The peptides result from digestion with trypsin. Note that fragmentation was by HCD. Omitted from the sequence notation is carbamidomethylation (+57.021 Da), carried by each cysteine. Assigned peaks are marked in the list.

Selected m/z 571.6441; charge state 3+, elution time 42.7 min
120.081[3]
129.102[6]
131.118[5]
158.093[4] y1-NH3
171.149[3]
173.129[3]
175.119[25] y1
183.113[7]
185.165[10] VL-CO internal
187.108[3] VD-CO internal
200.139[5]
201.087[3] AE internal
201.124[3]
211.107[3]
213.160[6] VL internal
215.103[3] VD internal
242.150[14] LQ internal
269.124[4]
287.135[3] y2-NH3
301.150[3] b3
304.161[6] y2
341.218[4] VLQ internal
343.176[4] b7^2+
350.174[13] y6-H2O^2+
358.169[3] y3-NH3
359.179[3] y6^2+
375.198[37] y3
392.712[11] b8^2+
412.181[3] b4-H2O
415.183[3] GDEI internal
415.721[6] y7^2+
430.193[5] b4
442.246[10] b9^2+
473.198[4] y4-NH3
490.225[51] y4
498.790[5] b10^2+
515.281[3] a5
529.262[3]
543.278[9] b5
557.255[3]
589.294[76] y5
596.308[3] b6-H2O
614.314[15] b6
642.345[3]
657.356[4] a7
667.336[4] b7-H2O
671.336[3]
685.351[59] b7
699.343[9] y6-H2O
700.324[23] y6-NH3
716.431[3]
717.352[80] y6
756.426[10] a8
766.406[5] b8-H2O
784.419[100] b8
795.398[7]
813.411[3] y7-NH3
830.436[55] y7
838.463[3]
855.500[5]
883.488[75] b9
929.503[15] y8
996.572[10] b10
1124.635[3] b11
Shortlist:
- KGDEIAAVVLQVDAER: very strong, 99%
Modified residues: none
Formula: C73H125N21O26
Monoisotopic mass: 1711.9105 Da
Bond coverage: 13 of 15
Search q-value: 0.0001
Neutral mass: 1711.910 Da